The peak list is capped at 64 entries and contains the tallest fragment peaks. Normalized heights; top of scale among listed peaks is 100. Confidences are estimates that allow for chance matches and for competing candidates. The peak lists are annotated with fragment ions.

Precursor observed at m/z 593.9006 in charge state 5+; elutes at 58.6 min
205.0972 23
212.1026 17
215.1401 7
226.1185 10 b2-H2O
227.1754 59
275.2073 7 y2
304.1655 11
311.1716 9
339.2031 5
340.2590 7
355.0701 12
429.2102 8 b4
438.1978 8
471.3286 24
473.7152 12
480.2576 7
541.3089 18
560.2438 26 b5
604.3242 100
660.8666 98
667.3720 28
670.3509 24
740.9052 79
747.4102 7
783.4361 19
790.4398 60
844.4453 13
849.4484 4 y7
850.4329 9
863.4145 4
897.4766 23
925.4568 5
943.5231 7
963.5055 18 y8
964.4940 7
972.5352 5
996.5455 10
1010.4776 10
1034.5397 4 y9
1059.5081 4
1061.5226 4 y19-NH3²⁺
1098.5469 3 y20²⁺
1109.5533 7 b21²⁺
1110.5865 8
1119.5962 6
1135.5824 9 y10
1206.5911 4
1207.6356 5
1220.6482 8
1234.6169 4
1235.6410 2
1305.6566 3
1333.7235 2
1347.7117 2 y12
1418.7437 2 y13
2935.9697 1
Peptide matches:
1) KDGQMLPGEDEPLHALVTANTMENVKK [probable, 90%]
Elemental formula: C126H209N35O43S2 | Calculated monoisotopic mass: 2964.4685 Da | Mass error: -0.6 ppm | Bond coverage: 11 of 26 | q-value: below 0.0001 | Observed mass: 2964.467 Da | Stretches of unproven order: K1-Q4, L6-P7, G8-H14, L16-V17, M22-V25

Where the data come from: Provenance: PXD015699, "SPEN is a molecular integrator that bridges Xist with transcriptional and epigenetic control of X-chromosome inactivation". Material from Mus musculus was analysed. The sample was digested using trypsin. Instrument: Q Exactive HF-X; fragmentation: HCD.